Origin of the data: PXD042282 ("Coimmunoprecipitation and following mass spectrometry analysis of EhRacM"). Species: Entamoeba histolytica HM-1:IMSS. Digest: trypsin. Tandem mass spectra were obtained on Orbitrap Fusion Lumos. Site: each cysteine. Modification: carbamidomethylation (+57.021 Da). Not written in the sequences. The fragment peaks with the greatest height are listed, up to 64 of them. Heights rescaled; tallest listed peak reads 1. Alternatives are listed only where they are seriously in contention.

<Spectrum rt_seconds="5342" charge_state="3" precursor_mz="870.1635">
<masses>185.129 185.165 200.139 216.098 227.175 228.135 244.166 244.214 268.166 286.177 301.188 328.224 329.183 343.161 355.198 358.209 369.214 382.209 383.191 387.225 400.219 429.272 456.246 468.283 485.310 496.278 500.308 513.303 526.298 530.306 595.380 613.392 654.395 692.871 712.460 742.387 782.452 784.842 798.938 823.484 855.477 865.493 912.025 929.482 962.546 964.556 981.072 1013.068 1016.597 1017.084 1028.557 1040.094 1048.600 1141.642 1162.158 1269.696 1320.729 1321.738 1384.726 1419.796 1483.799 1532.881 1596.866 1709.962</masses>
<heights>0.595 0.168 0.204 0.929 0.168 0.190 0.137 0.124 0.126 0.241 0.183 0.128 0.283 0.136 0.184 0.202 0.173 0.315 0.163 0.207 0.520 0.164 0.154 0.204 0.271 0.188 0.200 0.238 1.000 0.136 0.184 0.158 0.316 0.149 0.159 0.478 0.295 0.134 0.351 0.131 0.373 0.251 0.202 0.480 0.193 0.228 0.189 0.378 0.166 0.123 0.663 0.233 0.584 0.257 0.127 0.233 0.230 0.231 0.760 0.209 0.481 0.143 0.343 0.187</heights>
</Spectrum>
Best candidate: LATNIATTILLVDQIVM[Oxidation]QKPAGGPK
P(correct): 0.99
PTMs: oxidation on M17; Monoisotopic mass: 2607.4670 Da; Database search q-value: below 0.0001
Fragment annotation:
mz,ion
185.129,b2
200.139,int NI-CO
216.098,int TN
227.175,int IL
228.135,int NI
244.166,y2
268.166,b3-H2O
286.177,b3
301.188,y3
328.224,int TIL
329.183,int TNI
343.161,int VDQ
358.209,y4
382.209,b4-H2O
383.191,b4-NH3
387.225,int IATT
400.219,b4
429.272,int TTIL
456.246,int LVDQ
485.310,a5
496.278,b5-NH3
513.303,b5
526.298,y6
654.395,y7
692.871,y13++
782.452,y8
798.938,y15++
823.484,y16-CH4SO++
855.477,y16++
865.493,y9-CH4SO
912.025,y17++
929.482,y9
962.546,y18++
964.556,y10-CH4SO
981.072,y19-CH4SO++
1013.068,y19++
1016.597,y20-CH4SO++
1028.557,y10
1040.094,y20-NH3++
1048.600,y20++
1141.642,y11
1162.158,y22++
1269.696,y12
1320.729,y13-CH4SO
1321.738,y13-CH4SO iso1
1384.726,y13
1419.796,y14-CH4SO
1483.799,y14
1532.881,y15-CH4SO
1596.866,y15
1709.962,y16